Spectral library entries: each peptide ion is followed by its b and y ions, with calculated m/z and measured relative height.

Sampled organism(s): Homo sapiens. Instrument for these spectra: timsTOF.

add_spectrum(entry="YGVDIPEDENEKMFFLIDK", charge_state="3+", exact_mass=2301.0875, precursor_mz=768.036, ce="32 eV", ms2={221.092: (0.70, "b2"), 320.160: (0.16, "b3"), 435.187: (0.85, "b4"), 521.294: (0.36, "y8 2+"), 548.271: (0.55, "b5"), 645.324: (0.22, "b6"), 695.312: (0.72, "b12 2+"), 760.832: (0.66, "b13 2+"), 764.871: (1.00, "y12 2+"), 829.393: (0.60, "y13 2+"), 877.919: (0.70, "y14 2+"), 913.485: (0.34, "y7"), 934.461: (0.78, "y15 2+"), 964.443: (0.69, "b16 2+"), 991.974: (0.86, "y16 2+"), 1041.509: (0.49, "y17 2+"), 1041.580: (0.34, "y8"), 1070.019: (0.50, "y18 2+")})

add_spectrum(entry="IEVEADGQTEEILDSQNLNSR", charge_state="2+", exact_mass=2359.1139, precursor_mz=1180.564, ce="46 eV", ms2={471.245: (0.44, "b4"), 489.278: (0.54, "y4"), 542.282: (0.39, "b5"), 603.321: (0.61, "y5"), 657.309: (1.00, "b6"), 731.379: (0.36, "y6"), 818.411: (0.20, "y7"), 842.389: (0.41, "b8"), 933.438: (0.52, "y8"), 1046.522: (0.41, "y9"), 1072.479: (0.28, "b10"), 1288.649: (0.64, "y11"), 1427.690: (0.30, "b13"), 1518.739: (0.21, "y13")})

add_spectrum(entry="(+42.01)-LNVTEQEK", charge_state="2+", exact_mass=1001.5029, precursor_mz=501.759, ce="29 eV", ms2={270.145: (0.60, "b2"), 276.155: (0.28, "y2"), 369.213: (0.33, "b3"), 404.214: (0.58, "y3"), 533.257: (0.53, "y4"), 599.304: (0.19, "b5"), 634.304: (0.91, "y5"), 733.373: (0.87, "y6"), 847.416: (1.00, "y7"), 856.405: (0.16, "b7")})

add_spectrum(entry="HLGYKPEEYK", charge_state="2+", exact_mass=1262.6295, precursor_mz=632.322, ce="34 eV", ms2={251.150: (0.36, "b2"), 599.330: (0.76, "b5"), 665.314: (1.00, "y5"), 793.409: (0.69, "y6"), 954.468: (0.60, "b8"), 956.472: (0.57, "y7"), 1013.494: (0.69, "y8"), 1117.531: (0.52, "b9"), 1126.578: (0.32, "y9")})

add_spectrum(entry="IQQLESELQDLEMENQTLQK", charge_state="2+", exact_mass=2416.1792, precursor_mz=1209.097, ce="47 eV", ms2={275.171: (0.83, "y2"), 370.208: (0.96, "b3"), 388.255: (0.41, "y3"), 483.293: (0.44, "b4"), 612.335: (0.54, "b5"), 617.362: (0.66, "y5"), 699.367: (0.36, "b6"), 731.405: (0.51, "y6"), 828.410: (0.49, "b7"), 860.447: (0.37, "y7"), 941.494: (0.44, "b8"), 991.488: (1.00, "y8"), 1069.552: (0.28, "b9"), 1120.530: (0.37, "y9"), 1233.614: (0.28, "y10"), 1297.663: (0.63, "b11"), 1348.641: (0.22, "y11"), 1476.700: (0.20, "y12"), 1557.746: (0.54, "b13"), 1589.784: (0.40, "y13")})

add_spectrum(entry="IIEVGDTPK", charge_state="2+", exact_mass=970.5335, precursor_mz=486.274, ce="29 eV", ms2={227.175: (0.02, "b2"), 244.166: (0.07, "y2"), 345.213: (0.09, "y3"), 356.218: (0.05, "b3"), 455.286: (0.02, "b4"), 460.240: (0.03, "y4"), 517.262: (0.17, "y5"), 616.330: (0.24, "y6"), 627.335: (0.01, "b6"), 728.383: (0.01, "b7"), 745.373: (1.00, "y7"), 858.457: (0.23, "y8")})

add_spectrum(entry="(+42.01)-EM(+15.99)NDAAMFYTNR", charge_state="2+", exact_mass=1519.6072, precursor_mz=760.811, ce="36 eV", ms2={289.162: (0.33, "y2"), 319.096: (0.27, "b2"), 390.210: (0.35, "y3"), 433.139: (0.41, "b3"), 548.166: (0.12, "b4"), 553.273: (0.56, "y4"), 619.203: (0.14, "b5"), 690.240: (0.44, "b6"), 700.341: (0.67, "y5"), 821.280: (0.16, "b7"), 831.382: (0.48, "y6"), 902.419: (1.00, "y7"), 968.349: (0.25, "b8"), 973.456: (0.55, "y8"), 1088.483: (0.25, "y9"), 1202.526: (0.16, "y10")})

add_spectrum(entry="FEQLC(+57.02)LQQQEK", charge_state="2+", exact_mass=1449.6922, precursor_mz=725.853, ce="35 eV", ms2={277.118: (0.48, "b2"), 405.177: (1.00, "b3"), 518.261: (0.47, "b4"), 660.331: (0.38, "y5"), 773.415: (0.45, "y6"), 933.446: (0.20, "y7"), 1046.530: (0.31, "y8"), 1174.589: (0.22, "y9")})

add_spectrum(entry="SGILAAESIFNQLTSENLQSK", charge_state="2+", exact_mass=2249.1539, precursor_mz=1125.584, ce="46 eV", ms2={234.145: (0.52, "y2"), 258.145: (0.78, "b3"), 362.203: (0.51, "y3"), 371.229: (0.52, "b4"), 442.266: (0.58, "b5"), 475.287: (0.38, "y4"), 513.303: (0.87, "b6"), 589.330: (1.00, "y5"), 642.346: (0.70, "b7"), 718.373: (0.84, "y6"), 729.378: (0.40, "b8"), 805.405: (0.36, "y7"), 842.462: (0.67, "b9"), 906.453: (0.69, "y8"), 989.530: (0.61, "b10"), 1019.537: (0.36, "y9"), 1103.573: (0.55, "b11"), 1147.595: (0.28, "y10"), 1231.632: (0.46, "b12"), 1261.638: (0.46, "y11"), 1344.716: (0.21, "b13"), 1408.707: (0.32, "y12"), 1521.791: (0.32, "y13"), 1608.823: (0.40, "y14")})

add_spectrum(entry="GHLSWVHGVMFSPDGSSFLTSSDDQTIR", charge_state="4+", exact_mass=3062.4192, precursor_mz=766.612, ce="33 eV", ms2={632.336: (0.41, "y5"), 680.352: (0.56, "b6"), 747.363: (0.43, "y6"), 834.395: (0.27, "y7"), 847.891: (0.50, "b16 2+"), 891.407: (1.00, "b17 2+"), 921.427: (0.55, "y8"), 1022.475: (0.39, "y9"), 1104.541: (0.32, "b10"), 1115.523: (0.61, "b21 2+"), 1135.559: (0.17, "y10"), 1338.641: (0.21, "b12")})

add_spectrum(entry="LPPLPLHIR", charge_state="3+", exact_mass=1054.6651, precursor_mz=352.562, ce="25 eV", ms2={318.203: (1.00, "y5 2+"), 374.745: (0.56, "y6 2+"), 538.346: (0.57, "y4"), 635.399: (0.40, "y5"), 748.483: (0.64, "y6"), 768.477: (0.27, "b7"), 845.536: (0.52, "y7")})